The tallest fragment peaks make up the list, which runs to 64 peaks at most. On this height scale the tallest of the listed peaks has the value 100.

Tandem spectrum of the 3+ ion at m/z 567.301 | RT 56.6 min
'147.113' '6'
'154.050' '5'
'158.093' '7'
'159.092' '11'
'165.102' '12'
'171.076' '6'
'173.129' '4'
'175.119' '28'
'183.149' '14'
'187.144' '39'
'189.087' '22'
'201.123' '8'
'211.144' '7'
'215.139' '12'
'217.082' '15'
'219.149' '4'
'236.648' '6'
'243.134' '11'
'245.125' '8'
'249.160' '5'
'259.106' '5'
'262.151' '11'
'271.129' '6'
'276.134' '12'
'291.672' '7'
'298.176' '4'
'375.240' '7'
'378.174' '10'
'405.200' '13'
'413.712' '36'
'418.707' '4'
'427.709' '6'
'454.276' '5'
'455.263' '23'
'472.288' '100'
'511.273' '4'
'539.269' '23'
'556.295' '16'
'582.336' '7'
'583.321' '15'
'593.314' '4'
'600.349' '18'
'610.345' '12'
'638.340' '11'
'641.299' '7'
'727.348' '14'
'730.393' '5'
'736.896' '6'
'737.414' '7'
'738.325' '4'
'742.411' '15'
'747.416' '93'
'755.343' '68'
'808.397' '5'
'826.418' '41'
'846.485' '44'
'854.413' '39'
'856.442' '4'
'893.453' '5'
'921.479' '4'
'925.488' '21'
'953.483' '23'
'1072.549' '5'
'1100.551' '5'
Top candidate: SEGPRNNVVFQPLSR
Confidence: 99%
Other candidates: -
Calculated mass: 1698.8802 Da | Share of listed intensity explained: 73% | Order not fixed by the main ion series: S1-E2, G3-N6
Ion assignments:
m/z 472.288: y4
m/z 747.416: y6
m/z 755.343: b7
m/z 846.485: y7
m/z 826.418: a8
m/z 854.413: b8
m/z 175.119: y1
m/z 455.263: y4-NH3
m/z 953.483: b9
m/z 189.087: a2
m/z 925.488: a9
m/z 600.349: y5
m/z 742.411: y13²⁺
m/z 217.082: b2
m/z 583.321: y5-NH3
m/z 183.149: int(PL-CO)
m/z 727.348: a7
m/z 276.134: int(FQ)
m/z 262.151: y2
m/z 378.174: b7²⁺
m/z 245.125: y2-NH3
m/z 201.123: int(LS)
m/z 211.144: int(PL)
m/z 158.093: y1-NH3
m/z 582.336: y5-H2O
m/z 375.240: y3
m/z 291.672: y5-H2O²⁺
m/z 641.299: b6
m/z 236.648: y4²⁺
m/z 427.709: b8²⁺
m/z 1072.549: a10
m/z 730.393: y6-NH3
m/z 1100.551: b10
m/z 454.276: y4-H2O
m/z 738.325: b7-NH3
m/z 173.129: int(LS-CO)
m/z 298.176: int(PLS)
m/z 418.707: b8-H2O²⁺

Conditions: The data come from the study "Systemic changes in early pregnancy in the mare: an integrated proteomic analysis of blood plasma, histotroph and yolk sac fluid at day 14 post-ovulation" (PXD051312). Biological source: Equus caballus. Protein digestion was performed with trypsin. Peptides were fragmented with HCD.